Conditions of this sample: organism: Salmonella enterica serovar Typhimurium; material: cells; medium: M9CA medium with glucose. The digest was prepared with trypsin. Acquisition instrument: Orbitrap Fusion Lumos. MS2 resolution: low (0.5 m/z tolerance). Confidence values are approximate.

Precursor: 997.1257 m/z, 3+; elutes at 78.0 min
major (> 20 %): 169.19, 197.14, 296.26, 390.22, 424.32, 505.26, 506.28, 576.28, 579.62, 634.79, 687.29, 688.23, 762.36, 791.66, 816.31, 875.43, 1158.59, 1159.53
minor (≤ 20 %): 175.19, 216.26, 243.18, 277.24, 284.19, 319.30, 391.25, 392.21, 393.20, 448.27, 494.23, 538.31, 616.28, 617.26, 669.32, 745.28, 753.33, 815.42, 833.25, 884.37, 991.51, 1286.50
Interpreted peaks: y1 +R 175.19; y3 +SG 319.30; y4 +E 448.27; y5 +Q 576.28; y6 +W 762.36; y7 +L 875.43; y10 +PAD 1158.59; y11 +Q 1286.50; y14²⁺ +PVV 791.66; b8 833.25; b10²⁺ +IE 538.31; b14²⁺ 753.33; b5-H2O 616.28; b6-H2O 687.29; b8-H2O 815.42; b8-NH3 816.31; b7-NH3 or y6-NH3 745.28; y10+i 1159.53
First choice: EEM[Oxidation]NNAGAIEVSM[Oxidation]PVVQPADLWQESGR (confidence 0.90)
Modifications: oxidation on M3 and oxidation on M13
Mass error: -1.4 ppm
Cleavages seen: 12 of 26
Measured neutral mass: 2988.355 Da
Residues the ladder does not order: E1-A8, I9-E10, V11-M13, P18-D20, S25-G26